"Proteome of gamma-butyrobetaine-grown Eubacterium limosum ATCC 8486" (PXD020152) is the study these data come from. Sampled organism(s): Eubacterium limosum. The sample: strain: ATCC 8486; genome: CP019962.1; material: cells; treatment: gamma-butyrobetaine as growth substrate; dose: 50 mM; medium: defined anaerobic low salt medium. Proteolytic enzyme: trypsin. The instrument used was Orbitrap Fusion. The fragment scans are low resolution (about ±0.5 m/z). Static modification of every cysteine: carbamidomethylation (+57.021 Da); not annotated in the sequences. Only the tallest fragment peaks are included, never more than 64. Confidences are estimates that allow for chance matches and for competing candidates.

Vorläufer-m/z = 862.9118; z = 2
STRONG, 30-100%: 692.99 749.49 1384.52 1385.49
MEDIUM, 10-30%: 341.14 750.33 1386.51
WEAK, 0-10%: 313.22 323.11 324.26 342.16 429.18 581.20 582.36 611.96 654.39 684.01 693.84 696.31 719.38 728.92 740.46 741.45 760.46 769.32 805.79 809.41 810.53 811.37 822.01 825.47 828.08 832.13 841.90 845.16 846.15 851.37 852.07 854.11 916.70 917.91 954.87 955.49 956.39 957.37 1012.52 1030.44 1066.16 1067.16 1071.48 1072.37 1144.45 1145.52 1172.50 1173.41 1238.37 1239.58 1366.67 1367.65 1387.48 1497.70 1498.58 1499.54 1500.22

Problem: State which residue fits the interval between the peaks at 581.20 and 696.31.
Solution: They sit 115.11 apart, and that matches aspartate (D) (residue mass 115.03).

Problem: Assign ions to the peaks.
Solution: y4 581.20, y5 696.31, y6 809.41, y7 956.39, y8 1071.48, y9 1172.50, y11 1384.52, y11++ 692.99, y12 1497.70, y12++ 749.49, b3 341.14, b7 769.32, b10 1144.45, y12-H2O++ 740.46, y4 iso1 582.36, y6 iso1 810.53, y7 iso1 957.37, b10 iso1 1145.52, y9 iso1 1173.41, y11 iso1 1385.49, y12 iso1 1498.58

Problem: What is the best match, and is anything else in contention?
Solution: NILPDTDFLDNYER
Estimated probability: 0.99

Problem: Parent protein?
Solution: Uncharacterized protein (PTZ04_10805, A0ABT5UP76), residues 626 to 639 (other genes whose proteins hold it: 2).

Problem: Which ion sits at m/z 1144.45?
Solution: m/z 1144.45 is identified as b10, representing the first 10 residues (NILPDTDFLD), charge 1+.